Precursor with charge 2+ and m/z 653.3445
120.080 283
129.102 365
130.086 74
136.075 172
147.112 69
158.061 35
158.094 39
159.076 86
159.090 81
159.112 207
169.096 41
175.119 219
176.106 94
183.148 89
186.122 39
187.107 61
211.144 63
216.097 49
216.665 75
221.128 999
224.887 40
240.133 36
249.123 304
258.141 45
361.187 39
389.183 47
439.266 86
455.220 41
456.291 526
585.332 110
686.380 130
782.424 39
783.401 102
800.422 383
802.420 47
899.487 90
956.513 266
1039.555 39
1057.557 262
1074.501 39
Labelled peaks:
175.119  y1 +R
456.291  y4 +PIA
585.332  y5 +E
686.380  y6 +T
800.422  y7 +N
899.487  y8 +V
956.513  y9 +G
1057.557  y10 +T
249.123  b2 +TF
158.094  y1-NH3
439.266  y4-NH3
783.401  y7-NH3
1039.555  y10-H2O
389.183  b4-H2O
221.128  a2
159.076  TG internal
183.148  PI-CO internal
211.144  PI internal
216.097  NT internal
120.080  imm(F)
Rank 1: TFTGVNTEPIAR
ID confidence: almost certain, 99%
Calculated monoisotopic mass: 1304.6725 Da
Error: +1.5 ppm
Share of listed intensity explained: 72%
Order taken from the database: T1-F2, P9-A11

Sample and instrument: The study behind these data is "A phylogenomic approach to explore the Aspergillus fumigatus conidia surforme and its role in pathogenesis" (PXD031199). Recorded for this sample: material: conidial surface peptides (trypsin shaving); medium: potato dextrose agar. Proteins were cut into peptides with trypsin. The mass spectrometer used for acquisition was Q Exactive HF.